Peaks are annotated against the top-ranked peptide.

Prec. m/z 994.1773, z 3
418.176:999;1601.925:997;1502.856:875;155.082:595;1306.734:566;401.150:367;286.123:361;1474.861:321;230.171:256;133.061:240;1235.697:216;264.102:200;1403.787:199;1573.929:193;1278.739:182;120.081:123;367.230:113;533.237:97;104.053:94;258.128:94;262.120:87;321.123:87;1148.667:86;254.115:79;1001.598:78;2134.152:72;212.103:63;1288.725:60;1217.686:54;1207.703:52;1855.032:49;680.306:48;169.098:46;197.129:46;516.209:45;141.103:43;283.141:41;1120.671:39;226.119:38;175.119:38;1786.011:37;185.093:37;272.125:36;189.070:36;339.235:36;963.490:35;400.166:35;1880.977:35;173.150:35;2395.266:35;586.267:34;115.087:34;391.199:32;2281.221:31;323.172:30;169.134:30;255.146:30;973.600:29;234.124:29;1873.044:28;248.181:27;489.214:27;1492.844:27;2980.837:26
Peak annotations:
133.061,y_1
264.102,y_2
321.123,y_3
418.176,y_4
489.214,y_5
586.267,y_6
367.230,b_1
1001.598,b_5
1148.667,b_6
1235.697,b_7
1306.734,b_8
1403.787,b_9
1502.856,b_10
1601.925,b_11
1786.011,b_13
1873.044,b_14
2134.152,b_16
2281.221,b_17
2395.266,b_19
400.166,y_4-H2O
401.150,y_4-NH3
1217.686,b_7-H2O
1288.725,b_8-H2O
1855.032,b_14-H2O
339.235,a_1
973.600,a_5
1120.671,a_6
1207.703,a_7
1278.739,a_8
1474.861,a_10
1573.929,a_11
141.103,AP-CO internal
155.082,GP internal
169.098,AP internal
169.134,PV-CO internal
185.093,PS internal
189.070,GM internal
197.129,PV internal
212.103,GGP internal
226.119,GPA internal
234.124,FN-CO internal
254.115,PSS-H2O internal
262.120,FN internal
272.125,PSS internal
283.141,GGPA internal
286.123,PGM internal
323.172,GPAP internal
533.237,PSSFN internal
680.306,PSSFNF internal
104.053,imm(M)
120.081,imm(F)
230.171,whole tag
Suggested sequence: [TMT6plex]-HGGYK[TMT6plex]FSAPVVPSSFNFGGPAPGMN (secure)
Mods: a TMT 6/10/11-plex tag on the N-terminus and a TMT 6/10/11-plex tag on K5
Monoisotopic mass: 2979.5107 Da
Error: -0.2 ppm
Cleavages seen: 18 of 24
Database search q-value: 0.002
From protein: Importin-7 (IPO7, O95373)
Protein positions: 1014-1038
Order not shown by the fragments: G2-K5, P12-S13, F15-N16

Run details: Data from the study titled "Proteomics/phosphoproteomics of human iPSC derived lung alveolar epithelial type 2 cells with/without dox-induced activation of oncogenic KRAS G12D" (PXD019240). The analysed material came from Homo sapiens. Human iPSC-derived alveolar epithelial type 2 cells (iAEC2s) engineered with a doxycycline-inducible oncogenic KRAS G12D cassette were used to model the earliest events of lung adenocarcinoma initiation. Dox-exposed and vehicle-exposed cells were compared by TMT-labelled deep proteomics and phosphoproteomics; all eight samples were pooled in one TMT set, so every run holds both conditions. Proteolysis: trypsin. The mass spectrometer used for acquisition was Q Exactive HF-X. Fragment m/z values are singly charged equivalents where a charge could be assigned, and as recorded otherwise.